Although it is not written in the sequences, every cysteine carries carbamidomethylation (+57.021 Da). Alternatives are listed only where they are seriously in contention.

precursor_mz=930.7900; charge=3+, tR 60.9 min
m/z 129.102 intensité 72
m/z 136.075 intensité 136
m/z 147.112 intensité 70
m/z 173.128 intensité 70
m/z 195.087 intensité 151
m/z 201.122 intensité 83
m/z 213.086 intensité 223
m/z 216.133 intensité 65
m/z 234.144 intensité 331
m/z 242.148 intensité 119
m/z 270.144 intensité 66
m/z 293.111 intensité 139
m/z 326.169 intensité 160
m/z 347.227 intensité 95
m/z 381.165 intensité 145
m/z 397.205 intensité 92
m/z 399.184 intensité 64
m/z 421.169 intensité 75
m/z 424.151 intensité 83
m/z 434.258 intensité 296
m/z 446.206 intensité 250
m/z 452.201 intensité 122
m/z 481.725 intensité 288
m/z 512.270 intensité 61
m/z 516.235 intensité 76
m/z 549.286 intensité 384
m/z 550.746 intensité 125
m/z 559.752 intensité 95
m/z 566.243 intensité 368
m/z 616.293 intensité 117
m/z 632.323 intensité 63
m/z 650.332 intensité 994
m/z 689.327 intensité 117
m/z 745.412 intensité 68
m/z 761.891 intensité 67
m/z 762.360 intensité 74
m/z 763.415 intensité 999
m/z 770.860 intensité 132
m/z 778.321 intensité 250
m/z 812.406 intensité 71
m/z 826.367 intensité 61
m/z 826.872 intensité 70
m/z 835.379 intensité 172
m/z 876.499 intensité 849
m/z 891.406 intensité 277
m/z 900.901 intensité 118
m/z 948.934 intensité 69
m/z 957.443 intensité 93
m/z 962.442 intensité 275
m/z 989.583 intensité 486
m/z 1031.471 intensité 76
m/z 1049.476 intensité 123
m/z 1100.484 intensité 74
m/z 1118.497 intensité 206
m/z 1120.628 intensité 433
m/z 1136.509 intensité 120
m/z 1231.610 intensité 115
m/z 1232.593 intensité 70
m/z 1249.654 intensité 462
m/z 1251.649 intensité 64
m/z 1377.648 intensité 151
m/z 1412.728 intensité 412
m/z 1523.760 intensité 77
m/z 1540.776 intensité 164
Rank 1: GHWANPDLASSLQYEMLLLTDSISK via the M+1 peak, highly likely
Modified residues: none
Calculated mass: 2788.3742 Da
Taxon: Homo sapiens
Neutral mass: 2789.348 Da (M+1 peak)
Annotation: 147.112 is y1, 234.144 is y2, 347.227 is y3, 434.258 is y4, 549.286 is y5, 650.332 is y6, 763.415 is y7, 876.499 is y8, 989.583 is y9, 1120.628 is y10, 1249.654 is y11, 1412.728 is y12, 1540.776 is y13, 195.087 is b2, 381.165 is b3, 452.201 is b4, 566.243 is b5, 778.321 is b7, 891.406 is b8, 446.206 is b8 2+, 962.442 is b9, 481.725 is b9 2+, 1049.476 is b10, 1136.509 is b11, 1377.648 is b13, 689.327 is b13 2+, 770.860 is b14 2+, 835.379 is b15 2+, 900.901 is b16 2+, 957.443 is b17 2+, 129.102 is y1-H2O, 216.133 is y2-H2O, 632.323 is y6-H2O, 745.412 is y7-H2O, 1523.760 is y13-NH3, 761.891 is y13-H2O 2+, 1031.471 is b10-H2O, 516.235 is b10-H2O 2+, 1118.497 is b11-H2O, 559.752 is b11-H2O 2+, 616.293 is b12-H2O 2+, 826.367 is b15-H2O 2+, 826.872 is b15-NH3 2+, 948.934 is b17-NH3 2+, 173.128 is internal-SL-CO, 201.122 is internal-SL, 213.086 is internal-PD, 242.148 is internal-LQ, 293.111 is internal-YE, 326.169 is internal-PDL, 397.205 is internal-PDLA, 421.169 is internal-QYE, 424.151 is internal-YEM, 136.075 is imm(Y)

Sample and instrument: Source species: Homo sapiens. Protease used: trypsin. Fragmented using HCD.